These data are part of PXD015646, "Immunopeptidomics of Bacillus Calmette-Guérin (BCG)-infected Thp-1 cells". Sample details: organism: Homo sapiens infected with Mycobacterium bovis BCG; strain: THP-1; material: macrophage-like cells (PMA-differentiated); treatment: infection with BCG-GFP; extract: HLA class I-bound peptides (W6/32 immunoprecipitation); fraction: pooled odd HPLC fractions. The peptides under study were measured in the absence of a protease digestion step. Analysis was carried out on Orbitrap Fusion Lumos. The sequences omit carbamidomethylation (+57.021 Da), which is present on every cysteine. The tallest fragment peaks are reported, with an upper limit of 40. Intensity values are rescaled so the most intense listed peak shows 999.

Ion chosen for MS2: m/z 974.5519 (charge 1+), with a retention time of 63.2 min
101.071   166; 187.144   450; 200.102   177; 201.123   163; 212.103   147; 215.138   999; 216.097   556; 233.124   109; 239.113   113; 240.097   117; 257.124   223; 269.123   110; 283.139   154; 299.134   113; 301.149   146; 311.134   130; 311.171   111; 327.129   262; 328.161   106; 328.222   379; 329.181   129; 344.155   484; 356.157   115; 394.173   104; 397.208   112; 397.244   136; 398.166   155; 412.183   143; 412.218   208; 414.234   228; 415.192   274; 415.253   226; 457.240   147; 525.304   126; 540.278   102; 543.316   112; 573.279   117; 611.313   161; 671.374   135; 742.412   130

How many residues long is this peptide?
It contains 9 residues.

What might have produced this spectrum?
TLISQQATL
Confidence: 98%
Other contenders: nothing close

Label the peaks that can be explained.
  101.071 Q immonium
  187.144 a2
  215.138 b2
  283.139 internal QAT-18
  301.149 internal QAT
  311.171 internal ISQ-18
  328.161 internal QQA
  328.222 b3
  329.181 internal ISQ
  344.155 internal SQQ
  397.244 b4-18
  414.234 y4-18
  415.192 internal SQQA
  415.253 b4
  457.240 internal ISQQ
  525.304 b5-18
  543.316 b5
  671.374 b6
  742.412 b7

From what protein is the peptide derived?
B-cell receptor-associated protein 31 (BCAP31, P51572, Homo sapiens), residues 121 to 129.